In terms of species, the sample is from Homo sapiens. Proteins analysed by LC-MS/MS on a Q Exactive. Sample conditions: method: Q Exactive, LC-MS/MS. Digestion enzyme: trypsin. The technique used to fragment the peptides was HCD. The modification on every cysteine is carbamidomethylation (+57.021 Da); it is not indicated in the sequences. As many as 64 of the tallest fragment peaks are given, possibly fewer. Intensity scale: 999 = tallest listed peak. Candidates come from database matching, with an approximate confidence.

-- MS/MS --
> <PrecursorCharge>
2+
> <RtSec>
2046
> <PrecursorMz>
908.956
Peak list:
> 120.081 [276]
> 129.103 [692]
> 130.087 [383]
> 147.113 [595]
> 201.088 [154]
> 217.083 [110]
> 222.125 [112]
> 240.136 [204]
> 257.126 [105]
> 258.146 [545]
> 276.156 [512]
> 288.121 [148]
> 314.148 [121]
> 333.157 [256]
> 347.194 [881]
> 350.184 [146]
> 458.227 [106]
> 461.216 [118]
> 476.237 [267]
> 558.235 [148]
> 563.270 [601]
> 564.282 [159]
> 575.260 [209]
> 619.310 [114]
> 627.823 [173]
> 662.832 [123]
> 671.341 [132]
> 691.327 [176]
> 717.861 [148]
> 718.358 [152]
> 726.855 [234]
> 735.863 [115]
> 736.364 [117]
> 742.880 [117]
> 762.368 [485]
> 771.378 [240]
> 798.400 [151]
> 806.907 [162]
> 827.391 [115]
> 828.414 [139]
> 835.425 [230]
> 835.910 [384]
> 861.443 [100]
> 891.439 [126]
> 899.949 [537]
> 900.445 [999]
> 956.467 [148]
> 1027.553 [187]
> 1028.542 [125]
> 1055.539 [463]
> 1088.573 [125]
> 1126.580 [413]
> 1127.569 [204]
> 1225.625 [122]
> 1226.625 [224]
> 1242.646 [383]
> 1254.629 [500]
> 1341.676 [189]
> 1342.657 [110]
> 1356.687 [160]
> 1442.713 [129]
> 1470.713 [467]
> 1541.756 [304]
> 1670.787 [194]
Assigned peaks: 147.11 is y_1+ +K, 276.16 is y_2+ +E, 347.19 is y_3+ +A, 476.24 is y_4+ +E, 563.27 is y_5+ +S, 691.33 is y_6+ +Q, 762.37 is y_7+ +A, 861.44 is y_8+ +V, 1242.65 is y_11+ +PRQ, 1356.69 is y_12+ +N, 742.88 is y_13++ +Q, 806.91 is y_14++ +Q, 835.43 is y_15++ +G, 333.16 is b_3+ +FGQ, 461.22 is b_4+ +Q, 575.26 is b_5+ +N, 828.41 is b_7+ +PR, 956.47 is b_8+ +Q, 1055.54 is b_9+ +V, 1126.58 is b_10+ +A, 1254.63 is b_11+ +Q, 627.82 is b_11++, 1341.68 is b_12+ +S, 671.34 is b_12++, 1470.71 is b_13+ +E, 735.86 is b_13++, 1541.76 is b_14+ +A, 771.38 is b_14++, 1670.79 is b_15+ +E, 835.91 is b_15++, 129.10 is y_1-H2O+, 130.09 is y_1-NH3+, 258.15 is y_2-H2O+, 458.23 is y_4-H2O+, 1225.63 is y_11-NH3+, 798.40 is y_14-NH3++, 558.24 is b_5-NH3+, 619.31 is b_11-NH3++, 662.83 is b_12-NH3++, 726.86 is b_13-H2O++, 827.39 is b_15-NH3++, 1027.55 is a_9+, 1442.71 is a_13+, 899.95 is precursor-H2O++, 900.45 is precursor-NH3++, 201.09 is int. EA, 217.08 is int. SE, 257.13 is int. QQ, 288.12 is int. SEA, 314.15 is int. GQQ, 120.08 is Imm-F, 736.36 is b_13++ isotope
Hits:
- FGQQNPRQVAQSEAEK (99%)
Modified residues: none
Molecular formula: C76H121N25O27
Calculated mass: 1815.8864 Da
From protein: Zinc finger CCCH domain-containing protein 15 (ZC3H15, Q8WU90)